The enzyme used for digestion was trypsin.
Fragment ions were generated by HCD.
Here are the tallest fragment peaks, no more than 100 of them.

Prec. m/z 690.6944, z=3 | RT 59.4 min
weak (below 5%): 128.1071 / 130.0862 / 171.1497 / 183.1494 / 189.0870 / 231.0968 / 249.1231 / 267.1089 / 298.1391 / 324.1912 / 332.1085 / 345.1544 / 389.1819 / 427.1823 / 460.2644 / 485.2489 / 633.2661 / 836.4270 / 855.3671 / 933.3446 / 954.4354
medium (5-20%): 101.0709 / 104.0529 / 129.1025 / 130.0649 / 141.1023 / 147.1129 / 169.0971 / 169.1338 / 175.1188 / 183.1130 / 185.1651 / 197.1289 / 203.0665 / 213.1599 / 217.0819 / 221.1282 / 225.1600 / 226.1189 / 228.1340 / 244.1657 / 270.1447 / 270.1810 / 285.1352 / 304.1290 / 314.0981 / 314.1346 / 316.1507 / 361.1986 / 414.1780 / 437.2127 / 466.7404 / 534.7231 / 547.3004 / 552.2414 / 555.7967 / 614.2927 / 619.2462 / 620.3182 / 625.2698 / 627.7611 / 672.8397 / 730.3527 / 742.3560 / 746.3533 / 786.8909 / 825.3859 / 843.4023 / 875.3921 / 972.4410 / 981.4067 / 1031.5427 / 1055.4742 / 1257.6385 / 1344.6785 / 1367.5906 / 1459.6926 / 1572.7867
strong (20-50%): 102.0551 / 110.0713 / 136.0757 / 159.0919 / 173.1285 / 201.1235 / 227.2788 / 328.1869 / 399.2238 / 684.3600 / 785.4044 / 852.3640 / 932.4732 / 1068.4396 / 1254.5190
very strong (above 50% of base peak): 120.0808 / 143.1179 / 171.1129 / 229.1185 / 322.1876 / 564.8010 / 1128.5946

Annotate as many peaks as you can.
175.1188 (y1) | 361.1986 (y2) | 460.2644 (y3) | 547.3004 (y4) | 684.3600 (y5) | 785.4044 (y6) | 932.4732 (y7) | 466.7404 (y7(2+)) | 1031.5427 (y8) | 1128.5946 (y9) | 564.8010 (y9(2+)) | 1257.6385 (y10) | 1344.6785 (y11) | 672.8397 (y11(2+)) | 1459.6926 (y12) | 730.3527 (y12(2+)) | 1572.7867 (y13) | 786.8909 (y13(2+)) | 836.4270 (y14(2+)) | 171.1129 (b2) | 270.1810 (b3) | 399.2238 (b4) | 555.7967 (y9-18(2+)) | 620.3182 (y10-18(2+)) | 143.1179 (a2) | 169.1338 (internal-PV-28) | 185.1651 (internal-VL-28) | 189.0870 (internal-SE-28) | 197.1289 (internal-PV) | 201.1235 (internal-VE-28) | 203.0665 (internal-DS) | 213.1599 (internal-VL) | 217.0819 (internal-SE) | 221.1282 (internal-FT-28) | 229.1185 (internal-VE) | 249.1231 (internal-FT) | 298.1391 (internal-LDS-18) | 314.0981 (internal-DSE-18) | 314.1346 (internal-SEP) | 316.1507 (internal-LDS) | 328.1869 (internal-VVE) | 332.1085 (internal-DSE) | 485.2489 (internal-VFTH) | 102.0551 (Imm-E) | 110.0713 (Imm-H) | 120.0808 (Imm-F) | 159.0919 (Imm-W)

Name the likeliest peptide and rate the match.
AVVEVLDSEPVFTHSVWR [99%]

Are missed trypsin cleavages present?
None present.

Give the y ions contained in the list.
y1, y2, y3, y4, y5, y6, y7, y8, y9, y10, y11, y12, y13 and y14.

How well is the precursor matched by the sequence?
m/z (calc) = 690.6933; error = +1.5 ppm.

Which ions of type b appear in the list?
b2, b3 and b4.